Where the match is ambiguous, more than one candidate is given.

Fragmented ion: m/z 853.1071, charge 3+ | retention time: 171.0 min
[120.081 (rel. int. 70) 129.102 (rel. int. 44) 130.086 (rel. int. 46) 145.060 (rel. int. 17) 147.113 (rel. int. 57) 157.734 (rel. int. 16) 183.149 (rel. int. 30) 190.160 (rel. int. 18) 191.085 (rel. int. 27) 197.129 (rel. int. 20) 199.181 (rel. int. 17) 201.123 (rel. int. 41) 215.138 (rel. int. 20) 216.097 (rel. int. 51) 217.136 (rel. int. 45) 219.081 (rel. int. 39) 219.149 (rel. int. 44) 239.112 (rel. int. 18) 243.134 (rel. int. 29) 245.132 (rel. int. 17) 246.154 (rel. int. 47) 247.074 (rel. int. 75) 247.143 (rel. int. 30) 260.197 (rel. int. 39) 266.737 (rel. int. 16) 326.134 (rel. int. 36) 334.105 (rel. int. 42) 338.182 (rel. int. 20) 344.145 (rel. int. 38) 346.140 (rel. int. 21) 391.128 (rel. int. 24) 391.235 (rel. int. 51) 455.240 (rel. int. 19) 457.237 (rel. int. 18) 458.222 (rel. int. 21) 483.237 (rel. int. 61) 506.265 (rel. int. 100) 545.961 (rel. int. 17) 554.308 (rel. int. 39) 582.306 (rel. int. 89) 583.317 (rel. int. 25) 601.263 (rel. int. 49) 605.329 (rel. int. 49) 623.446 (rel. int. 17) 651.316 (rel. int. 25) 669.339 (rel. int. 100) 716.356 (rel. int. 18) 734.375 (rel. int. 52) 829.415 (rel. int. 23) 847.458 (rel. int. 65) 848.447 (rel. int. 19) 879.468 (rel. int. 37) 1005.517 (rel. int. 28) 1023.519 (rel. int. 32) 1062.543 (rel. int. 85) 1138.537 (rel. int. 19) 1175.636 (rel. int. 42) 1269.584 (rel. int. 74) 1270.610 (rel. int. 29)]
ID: MITHVSPLGSMDLLSQLEVDMLK [0.99]
PTMs: none
Molecular formula: C111H189N27O35S3
Monoisotopic mass: 2556.3002 Da
Precursor error: -0.3 ppm
Intensity explained: 80%
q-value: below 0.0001
Protein match: Pyrimidine/purine nucleotide 5'-monophosphate nucleosidase (PMI2297, B4F2E5)
Neutral mass: 2556.299 Da
Residues whose order the peaks leave open: M1-I2, T3-H4, P7-L8, G9-S10, M11-D12, S15-Q16
What each peak is:
147.113	y1 +K
260.197	y2 +L
391.235	y3 +M
506.265	y4 +D
605.329	y5 +V
734.375	y6 +E
847.458	y7 +L
1062.543	y9 +SQ
1175.636	y10 +L
245.132	b2 +MI
483.237	b4 +TH
582.306	b5 +V
669.339	b6 +S
879.468	b8 +PL
1023.519	b10 +GS
1269.584	b12 +MD
129.102	y1-H2O
130.086	y1-NH3
716.356	y6-H2O
651.316	b6-H2O
1005.517	b10-H2O
217.136	a2
455.240	a4
554.308	a5
145.060	GS internal
191.085	SM-CO internal
197.129	IT-H2O internal
201.123	LS internal
215.138	IT internal
216.097	SQ internal
219.081	SM internal
239.112	TH internal
243.134	LE internal
247.074	MD internal
326.134	EVD-H2O internal
334.105	SMD internal
338.182	THV internal
344.145	EVD internal
346.140	VDM internal
391.128	GSMD internal
458.222	SQLE internal
601.263	PLGSMD internal

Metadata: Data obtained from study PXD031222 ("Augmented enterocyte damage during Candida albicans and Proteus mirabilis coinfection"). The study covers Candida albicans and Proteus mirabilis HI4320. The sample: strain: HI4320; medium: KBM cell culture medium; treatment: none (unconditioned medium); time: 5 h. Digestion: trypsin. Spectrometer: Q Exactive HF.